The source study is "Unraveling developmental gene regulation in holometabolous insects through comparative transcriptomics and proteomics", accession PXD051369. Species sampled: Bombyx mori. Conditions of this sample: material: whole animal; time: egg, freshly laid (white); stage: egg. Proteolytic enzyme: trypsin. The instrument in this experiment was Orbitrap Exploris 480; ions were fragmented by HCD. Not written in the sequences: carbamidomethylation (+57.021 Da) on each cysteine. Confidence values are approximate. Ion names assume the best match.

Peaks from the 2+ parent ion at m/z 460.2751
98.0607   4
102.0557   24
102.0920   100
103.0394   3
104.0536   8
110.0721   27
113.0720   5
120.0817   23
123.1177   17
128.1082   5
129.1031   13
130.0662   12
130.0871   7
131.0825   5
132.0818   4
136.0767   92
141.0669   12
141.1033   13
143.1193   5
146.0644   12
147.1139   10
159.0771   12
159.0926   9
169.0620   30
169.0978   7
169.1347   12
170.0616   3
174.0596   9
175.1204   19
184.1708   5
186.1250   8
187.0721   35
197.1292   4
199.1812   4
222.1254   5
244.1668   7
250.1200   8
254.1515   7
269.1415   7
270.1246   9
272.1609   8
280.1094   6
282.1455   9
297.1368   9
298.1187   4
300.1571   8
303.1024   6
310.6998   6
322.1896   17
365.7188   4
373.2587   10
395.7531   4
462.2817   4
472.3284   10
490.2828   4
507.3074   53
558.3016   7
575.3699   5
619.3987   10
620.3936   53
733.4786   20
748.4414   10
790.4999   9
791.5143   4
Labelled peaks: y1 (175.1204); y2 (322.1896); y5 (620.3936); y5²⁺ (310.6998); y6 (733.4786); y7 (790.4999); y7²⁺ (395.7531); b2 (187.0721); b3 (300.1571); b2-H2O (169.0620); b3-H2O (282.1455); a1 (102.0557); a2 (159.0771); a3 (272.1609); Imm-F (120.0817)
Candidates:
* EGIKGLFR	0.95
Modified residues: none
Chemical formula: C42H70N12O11
Calculated mass: 918.5287 Da
Error: +7.5 ppm
Intensity explained: 31%
Bond coverage: 5 of 7
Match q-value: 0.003
Protein match: Solute carrier family 25 member 35 (A0A8R2R091)
Residues: 172-179
Species: Bombyx mori
Stretches of unproven order: K4-L6